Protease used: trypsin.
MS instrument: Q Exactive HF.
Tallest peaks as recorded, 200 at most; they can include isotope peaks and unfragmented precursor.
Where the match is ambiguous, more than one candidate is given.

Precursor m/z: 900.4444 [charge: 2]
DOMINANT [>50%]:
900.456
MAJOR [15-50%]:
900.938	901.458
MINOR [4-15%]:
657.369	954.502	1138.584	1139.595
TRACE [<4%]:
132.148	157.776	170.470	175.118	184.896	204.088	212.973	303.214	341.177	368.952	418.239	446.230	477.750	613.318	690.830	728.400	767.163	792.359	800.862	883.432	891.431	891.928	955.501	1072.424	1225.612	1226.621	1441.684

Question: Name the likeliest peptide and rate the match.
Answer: LSASSESPSPEAPAADRK
Confidence in the match: confident

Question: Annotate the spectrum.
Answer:
- 303.214: y2
- 341.177: b4-H2O
- 418.239: y3
- 446.230: b5
- 477.750: y9(2+)
- 613.318: y12(2+)
- 657.369: y6
- 728.400: y7
- 891.431: parent-H2O(2+)
- 891.928: parent-H2O(2+) M+1
- 954.502: y9
- 955.501: y9 M+1
- 1138.584: y11
- 1139.595: y11 M+1
- 1225.612: y12
- 1226.621: y12 M+1
- 1441.684: y14